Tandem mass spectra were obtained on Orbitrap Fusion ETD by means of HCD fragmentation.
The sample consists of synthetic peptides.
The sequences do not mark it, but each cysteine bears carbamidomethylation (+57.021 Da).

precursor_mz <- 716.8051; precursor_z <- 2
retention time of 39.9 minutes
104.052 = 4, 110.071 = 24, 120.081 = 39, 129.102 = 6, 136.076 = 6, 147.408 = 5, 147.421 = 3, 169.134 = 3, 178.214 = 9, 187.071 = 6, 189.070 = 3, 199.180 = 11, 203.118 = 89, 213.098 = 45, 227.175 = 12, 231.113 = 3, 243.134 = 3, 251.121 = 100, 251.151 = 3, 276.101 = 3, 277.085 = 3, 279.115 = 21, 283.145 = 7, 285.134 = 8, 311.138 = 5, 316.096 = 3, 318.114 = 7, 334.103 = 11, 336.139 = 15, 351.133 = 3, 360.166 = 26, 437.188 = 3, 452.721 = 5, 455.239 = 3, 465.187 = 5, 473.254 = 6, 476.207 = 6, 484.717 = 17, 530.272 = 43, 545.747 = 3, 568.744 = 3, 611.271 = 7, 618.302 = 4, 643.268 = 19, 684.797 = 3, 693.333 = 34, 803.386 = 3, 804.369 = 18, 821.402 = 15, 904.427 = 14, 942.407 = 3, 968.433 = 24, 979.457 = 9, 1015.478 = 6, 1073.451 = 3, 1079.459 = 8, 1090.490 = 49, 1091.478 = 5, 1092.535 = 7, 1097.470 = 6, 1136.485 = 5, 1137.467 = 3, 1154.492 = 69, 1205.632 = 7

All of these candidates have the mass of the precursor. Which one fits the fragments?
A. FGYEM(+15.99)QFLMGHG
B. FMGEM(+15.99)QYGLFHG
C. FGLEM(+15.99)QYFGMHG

B
Totals of matched b and y ions: 2 for A, 15 for B and 2 for C.

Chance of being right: 0.99
Fragment matches:
imm(M): 104.052
imm(H): 110.071
imm(F): 120.081
imm(Y): 136.076
int(GE): 187.071
int(MG): 189.070
y2: 213.098
a2: 251.121
int(M(+15.99)Q): 276.101
int(EM(+15.99)): 277.085
b2: 279.115
int(FH): 285.134
int(GEM(+15.99)-H2O): 316.096
int(MGE): 318.114
int(GEM(+15.99)): 334.103
b3: 336.139
y3: 360.166
a4: 437.188
y8-CH4SO++: 452.721
y4-H2O: 455.239
b4: 465.187
y4: 473.254
y8-NH3++: 476.207
y8++: 484.717
y5: 530.272
y10-H2O++: 568.744
y11-CH4SO++: 611.271
y11++: 643.268
precursor-CH4SO++: 684.797
y6: 693.333
y7-NH3: 804.369
y7: 821.402
y8-CH4SO: 904.427
y8: 968.433
b9: 1073.451
y9-H2O: 1079.459
y10-CH4SO: 1090.490
y10-CH4SO iso1: 1091.478
y9: 1097.470
y10-H2O: 1136.485
y10-NH3: 1137.467
y10: 1154.492